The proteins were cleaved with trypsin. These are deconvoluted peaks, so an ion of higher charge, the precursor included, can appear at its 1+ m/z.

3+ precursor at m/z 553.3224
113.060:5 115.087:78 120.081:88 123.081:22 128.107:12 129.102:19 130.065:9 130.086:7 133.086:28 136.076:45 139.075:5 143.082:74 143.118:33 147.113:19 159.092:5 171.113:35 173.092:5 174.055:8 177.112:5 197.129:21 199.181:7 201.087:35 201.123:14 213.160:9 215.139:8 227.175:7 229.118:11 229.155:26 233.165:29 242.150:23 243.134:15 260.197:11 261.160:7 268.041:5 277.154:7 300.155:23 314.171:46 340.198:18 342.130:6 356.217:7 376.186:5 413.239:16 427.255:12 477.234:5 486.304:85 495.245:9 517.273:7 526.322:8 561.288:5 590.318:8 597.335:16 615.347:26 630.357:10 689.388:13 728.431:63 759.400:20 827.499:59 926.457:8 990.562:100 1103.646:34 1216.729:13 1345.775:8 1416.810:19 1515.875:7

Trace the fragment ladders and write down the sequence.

Precursor neutral mass is 1656.945 Da (m/z 553.3224, charge state 3+).

We read the y series from the C-terminus, starting from water plus a proton (19.018):
y1 147.113: +128.095 = K
y ion 486.304: +339.191 = a gap of unknown composition
y ion 615.347: +129.043 = E
y ion 728.431: +113.084 = L/I
y ion 827.499: +99.068 = V
y ion 990.562: +163.063 = Y
y ion 1103.646: +113.084 = L/I
y ion 1216.729: +113.083 = L/I
y ion 1345.775: +129.046 = E
y ion 1416.810: +71.035 = A
y ion 1515.875: +99.065 = V
Interval from the last y ion to the full peptide (MH+): 142.08 = a gap consistent with A + A

Reading from the N-terminal end, the b series starts at a proton (1.007):
b2 143.082: +142.075 = a gap consistent with A + A
b3 242.150: +99.068 = V

Partial sequence: (142.075 Da)VAELLYVLE(339.191 Da)K. Each L may be isoleucine.

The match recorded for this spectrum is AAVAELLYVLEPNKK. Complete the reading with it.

142.075 = AA (calculated 142.074)
339.191 = PNK (calculated 339.191)
The peptide's calculated mass is 1656.945 Da.

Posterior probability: 99%
Peaks accounted for:
| m/z | ion |
|---|---|
| 990.56 | y8 |
| 486.30 | y4 |
| 115.09 | a2 |
| 143.08 | b2 |
| 728.43 | y6 |
| 827.50 | y7 |
| 314.17 | AEL internal |
| 136.08 | Y immonium |
| 171.11 | AV internal |
| 201.09 | AE internal |
| 1103.65 | y9 |
| 143.12 | AV-CO internal |
| 615.35 | y5 |
| 300.16 | VAE internal |
| 242.15 | b3 |
| 129.10 | y1-H2O |
| 147.11 | y1 |
| 1416.81 | y12 |
| 340.20 | PNK internal |
| 597.34 | y5-H2O |
| 413.24 | VAEL internal |
| 243.13 | EL internal |
| 1216.73 | y10 |
| 427.26 | AELL internal |
| 213.16 | VL internal |
| 215.14 | EL-CO internal |
| 1345.78 | y11 |
| 1515.88 | y13 |
| 130.09 | y1-NH3 |
| 356.22 | ELL internal |
| 227.18 | LL internal |
| 199.18 | LL-CO internal |
| 277.15 | LY internal |
| 173.09 | AE-CO internal |